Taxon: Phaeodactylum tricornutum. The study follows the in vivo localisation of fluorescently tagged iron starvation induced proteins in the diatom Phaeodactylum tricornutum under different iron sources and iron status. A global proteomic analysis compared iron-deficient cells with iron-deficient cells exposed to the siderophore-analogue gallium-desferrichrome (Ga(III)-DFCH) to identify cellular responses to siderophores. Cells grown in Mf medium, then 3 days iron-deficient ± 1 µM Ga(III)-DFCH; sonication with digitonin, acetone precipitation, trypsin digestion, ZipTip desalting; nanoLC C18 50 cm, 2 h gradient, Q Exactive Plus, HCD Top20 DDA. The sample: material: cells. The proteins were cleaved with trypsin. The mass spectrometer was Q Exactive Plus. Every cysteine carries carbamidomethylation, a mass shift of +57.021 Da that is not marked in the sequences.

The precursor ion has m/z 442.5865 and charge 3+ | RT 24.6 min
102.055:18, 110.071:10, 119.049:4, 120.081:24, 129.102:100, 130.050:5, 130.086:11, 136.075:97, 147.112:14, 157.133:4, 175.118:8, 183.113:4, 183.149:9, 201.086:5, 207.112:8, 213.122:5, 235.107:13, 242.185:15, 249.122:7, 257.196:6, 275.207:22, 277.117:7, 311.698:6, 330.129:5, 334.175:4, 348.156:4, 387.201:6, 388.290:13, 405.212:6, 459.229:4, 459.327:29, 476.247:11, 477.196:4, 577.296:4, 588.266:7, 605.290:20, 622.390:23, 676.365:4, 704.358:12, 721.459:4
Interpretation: KFEAEVYALKK, probability 99%
Modified residues: none
Chemical formula: C63H100N14O17
Monoisotopic mass: 1324.7391 Da
Precursor error: -1.1 ppm
Share of listed intensity explained: 91%
Neutral mass: 1324.738 Da
Labelled peaks:
| m/z | ion |
|---|---|
| 102.055 | E immonium |
| 120.081 | F immonium |
| 129.102 | y1-H2O |
| 130.086 | y1-NH3 |
| 136.075 | Y immonium |
| 147.112 | y1 |
| 201.086 | EA internal |
| 207.112 | YA-CO internal |
| 235.107 | YA internal |
| 242.185 | LK internal |
| 249.122 | FE-CO internal |
| 257.196 | y2-H2O |
| 275.207 | y2 |
| 277.117 | FE internal |
| 311.698 | y5++ |
| 330.129 | EAE internal |
| 334.175 | VYA internal |
| 348.156 | FEA internal |
| 387.201 | b3-H2O |
| 388.290 | y3 |
| 405.212 | b3 |
| 459.327 | y4 |
| 476.247 | b4 |
| 477.196 | FEAE internal |
| 577.296 | a5 |
| 588.266 | b5-NH3 |
| 605.290 | b5 |
| 622.390 | y5 |
| 676.365 | a6 |
| 704.358 | b6 |
| 721.459 | y6 |